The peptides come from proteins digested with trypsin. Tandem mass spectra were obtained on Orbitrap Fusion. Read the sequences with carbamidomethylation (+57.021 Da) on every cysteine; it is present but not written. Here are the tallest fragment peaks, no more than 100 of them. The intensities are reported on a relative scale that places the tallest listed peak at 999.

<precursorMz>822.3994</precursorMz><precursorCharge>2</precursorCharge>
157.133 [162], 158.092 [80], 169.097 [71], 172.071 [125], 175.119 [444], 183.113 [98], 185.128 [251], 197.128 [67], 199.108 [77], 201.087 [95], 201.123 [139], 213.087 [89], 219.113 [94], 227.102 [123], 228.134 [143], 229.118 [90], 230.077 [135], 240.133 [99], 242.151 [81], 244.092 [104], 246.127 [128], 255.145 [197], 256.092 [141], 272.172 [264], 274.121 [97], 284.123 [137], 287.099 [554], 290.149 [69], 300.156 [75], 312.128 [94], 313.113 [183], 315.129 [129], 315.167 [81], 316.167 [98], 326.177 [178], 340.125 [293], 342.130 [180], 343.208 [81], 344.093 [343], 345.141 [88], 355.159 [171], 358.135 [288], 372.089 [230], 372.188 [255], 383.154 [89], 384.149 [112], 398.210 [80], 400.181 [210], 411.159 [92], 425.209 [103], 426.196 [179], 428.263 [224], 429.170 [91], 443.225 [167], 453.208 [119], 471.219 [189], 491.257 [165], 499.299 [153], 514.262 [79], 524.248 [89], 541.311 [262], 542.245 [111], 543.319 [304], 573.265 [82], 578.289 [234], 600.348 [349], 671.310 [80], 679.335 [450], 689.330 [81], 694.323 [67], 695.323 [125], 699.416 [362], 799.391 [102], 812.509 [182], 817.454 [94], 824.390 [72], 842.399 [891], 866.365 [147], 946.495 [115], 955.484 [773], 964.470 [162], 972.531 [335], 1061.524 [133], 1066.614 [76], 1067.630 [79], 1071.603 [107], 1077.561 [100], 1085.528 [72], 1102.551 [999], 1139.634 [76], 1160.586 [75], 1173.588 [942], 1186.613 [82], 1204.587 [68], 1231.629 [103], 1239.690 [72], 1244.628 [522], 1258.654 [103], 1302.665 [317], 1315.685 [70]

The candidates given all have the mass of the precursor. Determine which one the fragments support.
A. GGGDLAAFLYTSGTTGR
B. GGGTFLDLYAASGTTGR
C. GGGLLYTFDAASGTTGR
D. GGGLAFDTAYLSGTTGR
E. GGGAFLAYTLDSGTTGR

Answer A: GGGDLAAFLYTSGTTGR. b and y ion matches: 14 for A, 4 for B, 4 for C, 4 for D and 4 for E.

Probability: 90%
Fragment assignments: 175.119 -> y1 | 491.257 -> y5 | 578.289 -> y6 | 679.335 -> y7 | 842.399 -> y8 | 955.484 -> y9 | 1102.551 -> y10 | 1173.588 -> y11 | 1244.628 -> y12 | 172.071 -> b3 | 287.099 -> b4 | 400.181 -> b5 | 471.219 -> b6 | 689.330 -> b8 | 158.092 -> y1-NH3 | 824.390 -> y8-H2O | 1085.528 -> y10-NH3 | 453.208 -> b6-H2O | 524.248 -> b7-H2O | 671.310 -> b8-H2O | 372.188 -> a5 | 443.225 -> a6 | 230.077 -> int(GGD) | 290.149 -> int(AAF) | 300.156 -> int(DLA)
Likely co-fragmented peptide: LKGTQSYADIAGADVCIVTAGVPR/3 at m/z 821.43, with 272.172 -> y2 | 428.263 -> y4 | 499.299 -> y5 | 600.348 -> y6 | 699.416 -> y7 | 964.470 -> b9 | 972.531 -> y9 | 1071.603 -> y10 | 1077.561 -> b10